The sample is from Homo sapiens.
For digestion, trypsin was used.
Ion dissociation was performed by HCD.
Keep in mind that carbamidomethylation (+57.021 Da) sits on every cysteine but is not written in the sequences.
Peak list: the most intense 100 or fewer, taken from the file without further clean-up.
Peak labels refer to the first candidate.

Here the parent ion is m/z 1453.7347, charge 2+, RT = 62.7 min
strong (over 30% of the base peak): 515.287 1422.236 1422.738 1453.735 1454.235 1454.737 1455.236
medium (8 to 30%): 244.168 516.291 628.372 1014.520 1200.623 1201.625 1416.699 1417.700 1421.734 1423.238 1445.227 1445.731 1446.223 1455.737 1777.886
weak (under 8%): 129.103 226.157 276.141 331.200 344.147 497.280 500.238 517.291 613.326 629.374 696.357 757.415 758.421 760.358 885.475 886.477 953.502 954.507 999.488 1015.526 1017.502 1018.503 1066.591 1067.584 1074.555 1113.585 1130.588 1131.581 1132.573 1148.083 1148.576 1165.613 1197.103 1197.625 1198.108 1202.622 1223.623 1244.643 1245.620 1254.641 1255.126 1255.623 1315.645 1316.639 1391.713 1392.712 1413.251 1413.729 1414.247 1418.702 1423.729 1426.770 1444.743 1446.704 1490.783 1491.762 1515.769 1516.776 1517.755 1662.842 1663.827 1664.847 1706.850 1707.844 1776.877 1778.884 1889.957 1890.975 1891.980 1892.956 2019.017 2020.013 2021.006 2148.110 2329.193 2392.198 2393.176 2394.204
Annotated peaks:
244.168 y2 +PK
331.200 y3 +S
515.287 y5 +PS
628.372 y6 +L
757.415 y7 +E
885.475 y8 +Q
1014.520 y9 +E
1113.585 y10 +V
1200.623 y11 +S
1315.645 y12 +D
1416.699 y13 +T
1515.769 y14 +V
1662.842 y15 +F
1776.877 y16 +N
1889.957 y17 +L
2019.017 y18 +E
1197.103 y21²⁺ +VM[+15.9949]K
1254.641 y22²⁺ +D
613.326 b6
760.358 b7 +M[+15.9949]
1017.502 b9 +KE
1130.588 b10 +L
1244.643 b11 +N
1391.713 b12 +F
1490.783 b13 +V
1706.850 b15 +TD
1892.956 b17 +SV
2392.198 b21
129.103 y1-H2O
226.157 y2-H2O
497.280 y5-H2O
1245.620 y22-H2O²⁺
953.502 b9-CH4SO
999.488 b9-H2O
1066.591 b10-CH4SO
1426.770 b13-CH4SO
1421.734 p-CH4SO²⁺
1444.743 p-H2O²⁺
1445.227 p-NH3²⁺
1453.735 p²⁺
276.141 M[+15.9949]K internal
344.147 IDD internal
500.238 EQEL internal
516.291 y5 iso1
517.291 y5 iso2
629.374 y6 iso1
758.421 y7 iso1
886.477 y8 iso1
954.507 b9-CH4SO iso1
1015.526 y9 iso1
1018.503 b9 iso1
1201.625 y11 iso1
1202.622 y11 iso2
1316.639 y12 iso1
1392.712 b12 iso1
1417.700 y13 iso1
1418.702 y13 iso2
1422.236 p-CH4SO²⁺ iso1
1422.738 p-CH4SO²⁺ iso2
1423.238 p-CH4SO²⁺ iso3
1445.731 p-NH3²⁺ iso1
1446.223 p-NH3²⁺ iso2
1454.235 p²⁺ iso1
1454.737 p²⁺ iso2
1455.236 p²⁺ iso3
1516.776 y14 iso1
1707.844 b15 iso1
1777.886 y16 iso1
1778.884 y16 iso2
1890.975 y17 iso1
1891.980 y17 iso2
2020.013 y18 iso1
2021.006 y18 iso2
Putative peptide: GIIDDVM[+15.9949]KELNFVTDSVEQELPSSPK 0.99
Modified residues: oxidation on M7
Elemental formula: C126H204N30O46S
Error: +9.7 ppm
Matched intensity: 88%
Cleavages seen: 20 of 25
Species: Homo sapiens
Measured neutral mass: 2905.455 Da
Order not shown by the fragments: G1-D4, P22-S23, P25-K26